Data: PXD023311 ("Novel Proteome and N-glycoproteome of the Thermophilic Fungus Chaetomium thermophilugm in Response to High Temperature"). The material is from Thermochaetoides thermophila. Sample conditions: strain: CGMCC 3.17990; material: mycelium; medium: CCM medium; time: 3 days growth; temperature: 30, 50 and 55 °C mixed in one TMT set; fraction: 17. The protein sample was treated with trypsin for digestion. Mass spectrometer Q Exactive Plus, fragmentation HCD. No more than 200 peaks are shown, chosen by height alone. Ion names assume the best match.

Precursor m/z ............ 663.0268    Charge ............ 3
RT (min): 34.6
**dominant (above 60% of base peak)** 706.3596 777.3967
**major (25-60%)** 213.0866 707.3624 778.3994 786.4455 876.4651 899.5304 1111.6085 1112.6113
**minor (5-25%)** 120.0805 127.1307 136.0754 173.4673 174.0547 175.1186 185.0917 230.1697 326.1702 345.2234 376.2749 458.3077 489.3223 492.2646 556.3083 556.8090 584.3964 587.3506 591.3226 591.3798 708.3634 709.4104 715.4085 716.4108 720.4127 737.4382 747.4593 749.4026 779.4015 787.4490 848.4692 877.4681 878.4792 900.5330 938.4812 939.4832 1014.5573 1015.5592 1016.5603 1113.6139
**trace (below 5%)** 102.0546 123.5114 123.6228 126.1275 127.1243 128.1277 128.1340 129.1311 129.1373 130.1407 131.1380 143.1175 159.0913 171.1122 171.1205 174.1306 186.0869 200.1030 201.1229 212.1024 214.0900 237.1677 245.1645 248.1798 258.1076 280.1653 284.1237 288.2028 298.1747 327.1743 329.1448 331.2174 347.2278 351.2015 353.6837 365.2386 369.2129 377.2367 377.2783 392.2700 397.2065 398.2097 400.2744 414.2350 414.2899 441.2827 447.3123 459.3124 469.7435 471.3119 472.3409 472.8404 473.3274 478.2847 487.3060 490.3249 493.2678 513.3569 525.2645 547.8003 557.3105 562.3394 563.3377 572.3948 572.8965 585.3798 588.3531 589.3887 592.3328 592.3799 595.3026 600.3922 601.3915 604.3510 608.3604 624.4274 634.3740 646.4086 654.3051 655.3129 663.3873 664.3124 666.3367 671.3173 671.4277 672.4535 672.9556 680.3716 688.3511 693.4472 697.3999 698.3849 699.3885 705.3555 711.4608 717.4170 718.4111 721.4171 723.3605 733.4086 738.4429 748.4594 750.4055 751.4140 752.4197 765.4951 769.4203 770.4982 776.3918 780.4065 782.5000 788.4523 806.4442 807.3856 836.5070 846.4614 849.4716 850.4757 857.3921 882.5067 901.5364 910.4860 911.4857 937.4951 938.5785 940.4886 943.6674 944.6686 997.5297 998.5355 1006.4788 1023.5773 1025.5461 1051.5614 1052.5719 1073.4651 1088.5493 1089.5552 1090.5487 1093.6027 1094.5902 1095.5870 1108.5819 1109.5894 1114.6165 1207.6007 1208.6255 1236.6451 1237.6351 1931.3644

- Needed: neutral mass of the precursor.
  1986.059 Da = 3 × (m/z − 1.00728).

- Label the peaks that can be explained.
  y1+ (175.1186) | y2+ (288.2028) | y3+ (345.2234) | y4+ (458.3077) | y5+ (587.3506) | y6+ (715.4085) | y7+ (786.4455) | y8+ (899.5304) | y9+ (1014.5573) | y10+ (1111.6085) | y10++ (556.3083) | b1+ (377.2367) | b2+ (492.2646) | b4+ (706.3596) | b5+ (777.3967) | b6+ (876.4651) | b8+ (1088.5493) | y4-NH3+ (441.2827) | y6-H2O+ (697.3999) | y6-NH3+ (698.3849) | y7-NH3+ (769.4203) | y8-NH3+ (882.5067) | y9-NH3+ (997.5297) | y10-H2O+ (1093.6027) | y10-NH3+ (1094.5902) | y10-NH3++ (547.8003) | b4-H2O+ (688.3511) | a5+ (749.4026) | a6+ (848.4692) | internal AV-CO (143.1175) | internal AV (171.1122) | internal PD-CO (185.0917) | internal AQ (200.1030) | internal PD (213.0866) | internal QE (258.1076) | internal PDL (326.1702) | internal AQE (329.1448) | internal PDLA (397.2065) | internal PDLAQ (525.2645) | internal PDLAQE (654.3051) | E immonium (102.0546) | F immonium (120.0805) | intact tag (230.1697) | reporter ion (126.1275) | reporter ion (127.1243) | reporter ion (127.1307) | reporter ion (128.1277) | reporter ion (128.1340) | reporter ion (129.1311) | reporter ion (129.1373) | reporter ion (130.1407) | reporter ion (131.1380) | internal PD iso1 (214.0900) | internal PDL iso1 (327.1743) | internal PDLA iso1 (398.2097) | y4+ iso1 (459.3124) | b2+ iso1 (493.2678) | y10++ iso1 (556.8090) | y10++ iso2 (557.3105) | y5+ iso1 (588.3531) | internal PDLAQE iso1 (655.3129) | y6-NH3+ iso1 (699.3885) | b4+ iso1 (707.3624) | b4+ iso2 (708.3634) | y6+ iso1 (716.4108) | y6+ iso2 (717.4170) | a5+ iso1 (750.4055) | a5+ iso2 (751.4140) | a5+ iso3 (752.4197) | b5+ iso1 (778.3994) | b5+ iso2 (779.4015) | b5+ iso3 (780.4065) | y7+ iso1 (787.4490) | y7+ iso2 (788.4523) | a6+ iso1 (849.4716) | a6+ iso2 (850.4757) | b6+ iso1 (877.4681) | b6+ iso2 (878.4792) | y8+ iso1 (900.5330) | y8+ iso2 (901.5364) | y9-NH3+ iso1 (998.5355) | y9+ iso1 (1015.5592) | y9+ iso2 (1016.5603) | b8+ iso1 (1089.5552) | y10-NH3+ iso1 (1095.5870) | y10+ iso1 (1112.6113) | y10+ iso2 (1113.6139) | y10+ iso3 (1114.6165)

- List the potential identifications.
  (tmt)-FDVDAVPDLAQELGIR
Est. probability: 99%

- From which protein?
  Thioredoxin (CTHT_0037020, G0S7P1, Chaetomium thermophilum), residues 59 to 74.

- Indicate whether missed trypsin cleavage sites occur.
  It has none.

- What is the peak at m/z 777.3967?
  At m/z 777.3967 the ion is b5+, which denotes the first 5 residues (FDVDA), charge 1+.

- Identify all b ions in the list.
  b1, b2, b4, b5, b6 and b8.